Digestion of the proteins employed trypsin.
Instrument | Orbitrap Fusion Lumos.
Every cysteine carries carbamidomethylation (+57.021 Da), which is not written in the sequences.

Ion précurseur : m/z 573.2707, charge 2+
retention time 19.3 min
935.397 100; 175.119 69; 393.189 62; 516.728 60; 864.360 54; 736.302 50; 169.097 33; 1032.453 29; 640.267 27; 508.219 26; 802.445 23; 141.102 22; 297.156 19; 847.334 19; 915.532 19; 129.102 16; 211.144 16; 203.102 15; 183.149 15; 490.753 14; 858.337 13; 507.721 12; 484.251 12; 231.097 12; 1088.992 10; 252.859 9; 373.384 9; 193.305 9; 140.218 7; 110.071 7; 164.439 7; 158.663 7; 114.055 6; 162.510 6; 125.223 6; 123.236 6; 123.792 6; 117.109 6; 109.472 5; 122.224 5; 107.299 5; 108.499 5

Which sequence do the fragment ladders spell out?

Since the precursor at m/z 573.2707 has charge 2+, its neutral mass is 1144.527 Da.

Take water plus a proton (19.018) as the start and read the y series from the C-terminus:
y1 175.119: +156.101 = R
y(n) 393.189: +218.070 = a gap that could be A + M(+15.99), or M + S
y(n) 508.219: +115.030 = D
y(n) 736.302: +228.083 = a gap that could be M + P, or N + N
y(n) 864.360: +128.058 = Q
y(n) 935.397: +71.037 = A
y(n) 1032.453: +97.056 = P
MH+ exceeds the last y ion by 113.08, corresponding to L/I

The steps fix LPAQ(228.083 Da)D(218.070 Da)R, where a mass stands for residues that they leave open. Any L could be I.

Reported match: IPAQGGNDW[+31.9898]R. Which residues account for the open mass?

GGN weighs 228.086, for the gap of 228.083.
W[+31.9898] weighs 218.069, for the gap of 218.070.
Total: 1144.526 Da calculated, 1144.527 Da from the precursor.

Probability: 90%
Ion assignments:
  141.102 internal-PA-CO
  169.097 internal-PA
  175.119 y1+
  183.149 a2+
  211.144 b2+
  297.156 internal-PAQ
  393.189 y2+
  507.721 y9-H2O++
  508.219 y3+
  516.728 y9++
  736.302 y6+
  847.334 y7-NH3+
  864.360 y7+
  935.397 y8+
  1032.453 y9+